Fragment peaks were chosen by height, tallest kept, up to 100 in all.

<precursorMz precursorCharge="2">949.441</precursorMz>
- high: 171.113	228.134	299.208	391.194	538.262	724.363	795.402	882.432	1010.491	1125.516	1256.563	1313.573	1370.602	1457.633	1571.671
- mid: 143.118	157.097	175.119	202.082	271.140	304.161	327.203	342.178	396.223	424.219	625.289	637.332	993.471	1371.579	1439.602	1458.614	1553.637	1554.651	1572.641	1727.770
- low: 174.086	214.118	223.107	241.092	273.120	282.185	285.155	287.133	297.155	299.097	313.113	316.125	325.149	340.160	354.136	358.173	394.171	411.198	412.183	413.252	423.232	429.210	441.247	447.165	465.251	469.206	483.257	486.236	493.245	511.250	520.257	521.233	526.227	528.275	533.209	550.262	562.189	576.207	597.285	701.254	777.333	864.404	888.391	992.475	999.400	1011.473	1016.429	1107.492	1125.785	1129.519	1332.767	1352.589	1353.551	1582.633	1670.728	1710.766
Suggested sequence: AVGVNSGGMDQSASVFSER
ID confidence: 99%
Molecular formula: C77H124N24O30S | Monoisotopic mass: 1896.8636 Da | Matched intensity: 88% | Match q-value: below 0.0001 | Protein match: Galactokinase (SMACR_03772, A0A8S8ZGU7) | Taxon: Sordaria macrospora | Observed mass: 1896.867 Da | Order taken from the database: A1-V2
Peak annotations: 143.118 (a2) | 157.097 (int(VG)) | 171.113 (b2) | 174.086 (int(NS-CO)) | 175.119 (y1) | 202.082 (int(NS)) | 214.118 (int(VN)) | 228.134 (b3) | 271.140 (int(GVN)) | 287.133 (y2-NH3) | 299.208 (a4) | 304.161 (y2) | 316.125 (int(NSGG)) | 327.203 (b4) | 358.173 (int(GVNS)) | 391.194 (y3) | 413.252 (a5) | 423.232 (b5-H2O) | 424.219 (b5-NH3) | 441.247 (b5) | 511.250 (b6-NH3) | 520.257 (y4-H2O) | 521.233 (y4-NH3) | 528.275 (b6) | 538.262 (y4) | 625.289 (b8-NH3) | 637.332 (y5) | 724.363 (y6) | 777.333 (y15-H2O(2+)) | 795.402 (y7) | 882.432 (y8) | 888.391 (b10) | 992.475 (y9-H2O) | 993.471 (y9-NH3) | 1010.491 (y9) | 1125.516 (y10) | 1256.563 (y11) | 1313.573 (y12) | 1352.589 (y13-H2O) | 1370.602 (y13) | 1457.633 (y14) | 1554.651 (y15-NH3) | 1571.671 (y15) | 1670.728 (y16) | 1727.770 (y17)

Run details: Species of origin: Sordaria macrospora. Conditions of this sample: strain: R19027 (wild type); genotype: wild type; genome: PRJNA391581; material: mycelium; time: 7 days; medium: BMM liquid medium; method: trypsin digestion, pH 8. Digestion of the proteins employed trypsin.